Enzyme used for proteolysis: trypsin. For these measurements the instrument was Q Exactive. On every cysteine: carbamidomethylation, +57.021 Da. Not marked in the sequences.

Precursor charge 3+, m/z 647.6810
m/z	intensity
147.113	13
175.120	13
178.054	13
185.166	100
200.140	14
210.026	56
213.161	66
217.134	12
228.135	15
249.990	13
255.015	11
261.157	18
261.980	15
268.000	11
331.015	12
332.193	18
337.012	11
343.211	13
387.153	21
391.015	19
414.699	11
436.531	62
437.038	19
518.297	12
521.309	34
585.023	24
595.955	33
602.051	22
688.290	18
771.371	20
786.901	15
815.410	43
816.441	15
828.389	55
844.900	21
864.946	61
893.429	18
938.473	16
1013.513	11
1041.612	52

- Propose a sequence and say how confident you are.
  {"LVVGDDVSDPKQGISVANK": 0.99}

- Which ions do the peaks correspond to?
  [(147.113, "y1"), (185.166, "a2"), (213.161, "b2"), (261.157, "y2"), (332.193, "y3"), (387.153, "VGDD internal"), (518.297, "y5"), (521.309, "y10++"), (786.901, "y15++"), (815.410, "y16++"), (864.946, "y17++"), (1041.612, "y10")]

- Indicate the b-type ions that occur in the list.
  b2.